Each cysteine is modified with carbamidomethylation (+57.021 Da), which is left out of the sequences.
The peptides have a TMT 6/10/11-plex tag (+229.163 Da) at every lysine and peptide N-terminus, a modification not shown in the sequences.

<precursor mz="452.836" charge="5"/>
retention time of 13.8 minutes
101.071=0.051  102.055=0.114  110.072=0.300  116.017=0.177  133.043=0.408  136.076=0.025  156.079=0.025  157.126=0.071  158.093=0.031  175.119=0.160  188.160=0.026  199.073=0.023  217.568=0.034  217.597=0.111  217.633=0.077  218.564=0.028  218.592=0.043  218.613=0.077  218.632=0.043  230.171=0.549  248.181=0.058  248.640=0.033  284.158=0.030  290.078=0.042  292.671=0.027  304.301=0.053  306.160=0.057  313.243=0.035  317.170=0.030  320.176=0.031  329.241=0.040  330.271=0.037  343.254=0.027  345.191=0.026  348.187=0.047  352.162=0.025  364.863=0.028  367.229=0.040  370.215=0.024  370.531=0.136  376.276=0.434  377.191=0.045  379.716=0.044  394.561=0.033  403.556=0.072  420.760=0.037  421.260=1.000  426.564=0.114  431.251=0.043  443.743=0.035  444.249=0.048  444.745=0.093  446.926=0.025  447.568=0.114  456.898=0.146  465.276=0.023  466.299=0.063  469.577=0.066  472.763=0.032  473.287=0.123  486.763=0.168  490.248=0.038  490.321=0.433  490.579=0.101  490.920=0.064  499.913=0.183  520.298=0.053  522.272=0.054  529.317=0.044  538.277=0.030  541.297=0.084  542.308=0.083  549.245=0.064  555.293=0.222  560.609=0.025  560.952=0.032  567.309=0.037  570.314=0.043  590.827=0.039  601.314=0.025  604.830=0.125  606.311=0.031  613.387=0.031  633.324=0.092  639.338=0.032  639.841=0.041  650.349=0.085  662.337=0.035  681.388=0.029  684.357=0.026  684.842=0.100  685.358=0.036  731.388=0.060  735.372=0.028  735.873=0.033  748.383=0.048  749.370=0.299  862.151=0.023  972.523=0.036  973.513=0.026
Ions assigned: {"tag ion": 230.171, "y1+": 376.276, "y2+": 490.321, "imm(C(cam))": 133.043, "imm(H)": 110.072, "b11++": 749.370, "b8++": 555.293, "b11+++": 499.913, "b7++": 486.763, "b10+++": 456.898, "b8+++": 370.531, "b9++": 604.830, "y2-NH3+": 473.287, "imm(E)": 102.055, "b10++": 684.842, "y3-NH3+": 633.324, "y3+": 650.349, "b9+++": 403.556, "b2+": 466.299, "imm(Q)": 101.071, "b1+": 329.241, "b7+": 972.523, "y3-NH3++": 317.170, "b4+": 681.388}
Best candidate: VHSQGPHHVCELCNK (almost certain)
Modified residues: only the fixed ones | Molecular formula: C90[13C]8H156N28[15N]2O27S2 | Calculated monoisotopic mass: 2259.1407 Da | Explained intensity: 48% | Backbone bonds with an ion: 11 of 14

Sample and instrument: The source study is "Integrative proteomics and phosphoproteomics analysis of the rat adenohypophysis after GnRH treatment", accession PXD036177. The sample was taken from Rattus norvegicus. Conditions of this sample: material: adenohypophysis; multiplexed conditions: negative control and GnRH (gonadorelin) treated. The proteins had been digested by trypsin. Instrument: Q Exactive HF; fragmentation: HCD.